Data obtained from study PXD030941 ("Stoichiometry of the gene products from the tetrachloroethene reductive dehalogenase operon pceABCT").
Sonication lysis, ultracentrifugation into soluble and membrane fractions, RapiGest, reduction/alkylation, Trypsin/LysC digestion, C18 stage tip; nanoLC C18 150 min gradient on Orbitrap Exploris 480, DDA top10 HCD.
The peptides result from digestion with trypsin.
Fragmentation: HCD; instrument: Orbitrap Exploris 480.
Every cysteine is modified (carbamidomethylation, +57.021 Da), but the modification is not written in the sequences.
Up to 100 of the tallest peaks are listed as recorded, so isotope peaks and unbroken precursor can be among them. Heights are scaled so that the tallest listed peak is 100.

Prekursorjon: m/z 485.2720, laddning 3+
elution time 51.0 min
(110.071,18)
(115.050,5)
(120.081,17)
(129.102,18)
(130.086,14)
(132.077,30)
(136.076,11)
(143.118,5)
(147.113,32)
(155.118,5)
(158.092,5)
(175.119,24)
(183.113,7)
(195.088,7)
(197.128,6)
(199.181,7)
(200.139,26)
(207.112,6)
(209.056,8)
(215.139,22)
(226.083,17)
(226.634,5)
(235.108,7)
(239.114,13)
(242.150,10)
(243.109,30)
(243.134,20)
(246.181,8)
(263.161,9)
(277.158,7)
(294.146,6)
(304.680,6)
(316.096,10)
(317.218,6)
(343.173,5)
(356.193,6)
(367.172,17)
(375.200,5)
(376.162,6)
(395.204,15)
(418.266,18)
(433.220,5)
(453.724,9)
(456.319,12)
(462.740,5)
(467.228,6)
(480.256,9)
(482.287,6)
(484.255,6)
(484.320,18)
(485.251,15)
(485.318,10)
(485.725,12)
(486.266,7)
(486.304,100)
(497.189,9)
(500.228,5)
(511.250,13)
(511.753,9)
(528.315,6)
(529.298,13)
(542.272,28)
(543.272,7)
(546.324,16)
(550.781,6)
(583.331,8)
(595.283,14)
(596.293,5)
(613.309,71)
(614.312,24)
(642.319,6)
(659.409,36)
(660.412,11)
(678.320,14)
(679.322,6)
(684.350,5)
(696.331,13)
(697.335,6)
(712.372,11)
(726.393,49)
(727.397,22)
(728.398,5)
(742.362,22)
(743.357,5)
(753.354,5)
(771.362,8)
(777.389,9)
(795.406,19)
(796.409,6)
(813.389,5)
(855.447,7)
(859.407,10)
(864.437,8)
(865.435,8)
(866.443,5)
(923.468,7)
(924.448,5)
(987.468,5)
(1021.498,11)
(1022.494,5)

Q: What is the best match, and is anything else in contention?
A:
* THQIDTVIQTGIK: near certain, 99%

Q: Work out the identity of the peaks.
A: y1 at 147.113, y3 at 317.218, y4 at 418.266, y5 at 546.324, y6 at 659.409, b2 at 239.114, b3 at 367.172, b4 at 480.256, b5 at 595.283, b6 at 696.331, b7 at 795.406, y1-H2O at 129.102, y1-NH3 at 130.086, y5-H2O at 528.315, y5-NH3 at 529.298, b6-H2O at 678.320, b7-H2O at 777.389, H immonium at 110.071, y6 isotope at 660.412, b6-H2O isotope at 679.322, b6 isotope at 697.335, b7 isotope at 796.409
Probable second peptide in the scan: IEILQM[+15.9949]ETAHVR [z=3] - y1 at 175.119, b2 at 243.134, y4 at 482.287, y5 at 583.331, y6 at 712.372, y7 at 859.407, y8 at 987.468